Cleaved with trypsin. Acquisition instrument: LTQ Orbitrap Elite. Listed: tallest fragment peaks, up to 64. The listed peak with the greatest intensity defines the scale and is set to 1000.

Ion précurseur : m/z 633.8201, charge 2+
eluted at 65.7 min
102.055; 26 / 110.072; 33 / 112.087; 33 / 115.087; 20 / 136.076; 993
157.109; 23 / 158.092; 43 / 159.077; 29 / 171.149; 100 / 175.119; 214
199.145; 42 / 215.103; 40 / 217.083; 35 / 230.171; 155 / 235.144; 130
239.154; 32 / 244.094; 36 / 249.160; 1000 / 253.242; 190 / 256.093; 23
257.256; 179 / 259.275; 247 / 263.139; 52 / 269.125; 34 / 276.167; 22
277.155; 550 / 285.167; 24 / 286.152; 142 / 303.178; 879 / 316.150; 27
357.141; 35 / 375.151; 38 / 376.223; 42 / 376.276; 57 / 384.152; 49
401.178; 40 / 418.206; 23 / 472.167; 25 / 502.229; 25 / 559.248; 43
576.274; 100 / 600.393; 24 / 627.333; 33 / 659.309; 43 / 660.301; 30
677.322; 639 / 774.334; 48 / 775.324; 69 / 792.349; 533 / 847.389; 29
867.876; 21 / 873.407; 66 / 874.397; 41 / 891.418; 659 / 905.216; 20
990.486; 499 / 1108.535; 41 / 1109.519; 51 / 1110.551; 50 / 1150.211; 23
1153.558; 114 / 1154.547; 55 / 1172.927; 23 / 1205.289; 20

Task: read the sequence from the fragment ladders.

The precursor ion at m/z 633.8201 carries charge 2+, so its neutral mass is 1265.626 Da.

Starting from water plus a proton (19.018), the y series reads from the C-terminus:
y1 175.119: +156.101 = R
y2 303.178: +128.059 = Q
y3 418.206: +115.028 = D
y5 576.274: +158.068 = perhaps A + S, or G + T (order unknown)
y6 677.322: +101.048 = T
y7 792.349: +115.027 = D
y8 891.418: +99.069 = V
y9 990.486: +99.068 = V
y10 1153.558: +163.072 = Y
Gap between the last y ion and the whole peptide (MH+): 113.07 = L/I

b ladder, starting at 1.007 for a proton, read from the N-terminus:
b2 277.155: +276.148 = perhaps L/I + Y (order unknown)
b3 376.223: +99.068 = V

Partial sequence: LYVVDT[gap 158.068]DQR. Any L could be I.

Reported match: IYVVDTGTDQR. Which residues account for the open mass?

GT weighs 158.069, for the gap of 158.068.
Peptide mass: 1265.625 Da (calculated).

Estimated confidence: 0.99
Peak labels:
  175.119 y_1
  303.178 y_2
  418.206 y_3
  576.274 y_5
  677.322 y_6
  792.349 y_7
  891.418 y_8
  990.486 y_9
  1153.558 y_10
  277.155 b_2
  376.223 b_3
  157.109 y_1-H2O
  158.092 y_1-NH3
  285.167 y_2-H2O
  286.152 y_2-NH3
  401.178 y_3-NH3
  502.229 y_4-NH3
  559.248 y_5-NH3
  659.309 y_6-H2O
  660.301 y_6-NH3
  774.334 y_7-H2O
  775.324 y_7-NH3
  873.407 y_8-H2O
  874.397 y_8-NH3
  249.160 a_2
  159.077 internal TG
  171.149 internal VV-CO
  199.145 internal VV
  215.103 internal VD
  217.083 internal DT
  235.144 internal YV-CO
  244.094 internal DQ
  263.139 internal YV
  316.150 internal VDT
  375.151 internal DTGT
  112.087 immonium R-NH3
  136.076 immonium Y